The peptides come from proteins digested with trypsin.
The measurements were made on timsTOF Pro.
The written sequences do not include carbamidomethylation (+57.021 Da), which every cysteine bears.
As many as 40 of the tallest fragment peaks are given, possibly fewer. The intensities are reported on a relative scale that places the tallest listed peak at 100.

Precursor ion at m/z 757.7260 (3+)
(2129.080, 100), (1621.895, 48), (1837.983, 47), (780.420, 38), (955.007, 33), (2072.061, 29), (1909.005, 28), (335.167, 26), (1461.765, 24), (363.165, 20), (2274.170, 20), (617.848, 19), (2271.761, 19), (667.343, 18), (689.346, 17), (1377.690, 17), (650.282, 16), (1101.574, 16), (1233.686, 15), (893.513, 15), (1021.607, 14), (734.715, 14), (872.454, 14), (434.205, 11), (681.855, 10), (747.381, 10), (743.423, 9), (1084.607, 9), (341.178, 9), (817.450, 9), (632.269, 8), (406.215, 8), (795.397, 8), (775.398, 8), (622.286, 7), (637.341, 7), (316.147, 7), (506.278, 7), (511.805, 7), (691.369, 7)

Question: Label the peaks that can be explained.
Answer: y(5) 667.343; y(6) 780.420; y(7) 893.513; y(8) 1021.607; y(10) 1233.686; y(13) 1621.895; y(15) 1837.983; y(16) 1909.005; y(16)^2+ 955.007; y(17) 2072.061; y(18) 2129.080; b(4) 363.165; b(5) 434.205; b(7) 650.282; b(7)-H2O 632.269; a(7) 622.286

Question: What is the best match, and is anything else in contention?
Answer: AAGYATDPKYPDKLISYIER, 99%

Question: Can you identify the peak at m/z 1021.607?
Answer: The peak at m/z 1021.607 is the ion y(8), which here means the last 8 residues (KLISYIER), charge 1+.